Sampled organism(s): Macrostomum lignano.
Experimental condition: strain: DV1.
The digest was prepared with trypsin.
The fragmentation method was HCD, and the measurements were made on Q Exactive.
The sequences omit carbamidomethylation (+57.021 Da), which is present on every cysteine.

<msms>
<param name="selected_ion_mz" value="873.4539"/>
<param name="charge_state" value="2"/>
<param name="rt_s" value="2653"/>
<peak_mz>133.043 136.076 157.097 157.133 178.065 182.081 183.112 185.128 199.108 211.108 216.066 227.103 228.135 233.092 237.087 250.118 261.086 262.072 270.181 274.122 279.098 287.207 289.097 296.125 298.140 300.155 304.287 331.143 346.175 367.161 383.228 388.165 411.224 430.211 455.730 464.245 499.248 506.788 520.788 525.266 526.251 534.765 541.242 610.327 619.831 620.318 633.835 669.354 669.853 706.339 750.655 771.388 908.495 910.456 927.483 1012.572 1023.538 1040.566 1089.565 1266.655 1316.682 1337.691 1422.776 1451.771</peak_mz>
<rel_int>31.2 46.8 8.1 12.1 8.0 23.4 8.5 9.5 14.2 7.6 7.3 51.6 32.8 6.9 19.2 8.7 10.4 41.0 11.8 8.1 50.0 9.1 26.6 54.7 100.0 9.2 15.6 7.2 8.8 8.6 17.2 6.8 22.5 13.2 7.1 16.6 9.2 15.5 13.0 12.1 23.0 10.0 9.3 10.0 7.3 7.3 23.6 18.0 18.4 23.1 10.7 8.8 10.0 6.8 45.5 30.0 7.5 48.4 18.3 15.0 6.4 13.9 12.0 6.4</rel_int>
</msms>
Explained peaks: {"y(1) +Y": 182.081, "y(2) +N": 296.125, "y(6)": 706.339, "y(9) +NRL": 1089.565, "y(11) +QV": 1316.682, "b(2) +VG": 157.097, "b(3) +L": 270.181, "b(4) +C": 430.211, "b(7) +QVN": 771.388, "b(8) +R": 927.483, "b(8)++": 464.245, "b(9) +L": 1040.566, "b(9)++": 520.788, "b(11) +PE": 1266.655, "b(11)++": 633.835, "b(12) +A": 1337.691, "b(12)++": 669.354, "y(2)-NH3": 279.098, "b(5)-NH3": 541.242, "b(8)-NH3": 910.456, "b(8)-NH3++": 455.730, "b(9)-NH3": 1023.538, "a(9)": 1012.572, "int. AL-CO": 157.133, "int. AL": 185.128, "int. PE-CO": 199.108, "int. PE": 227.103, "int. QV": 228.135, "int. LC": 274.122, "int. CQ": 289.097, "int. PEA": 298.140, "int. GLC": 331.143, "int. CQV": 388.165, "int. LPEA": 411.224, "int. PEALN": 525.266, "C(cam) immonium": 133.043, "Y immonium": 136.076, "b(12)++ isotope": 669.853}
Peptide call: VGLCQVNRLPEALNY (near certain)
Calculated monoisotopic mass: 1744.8930 Da
Precursor error: +0.1 ppm
Backbone bonds with an ion: 11 of 14
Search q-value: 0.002
Peptide ends: one end was not made by the enzyme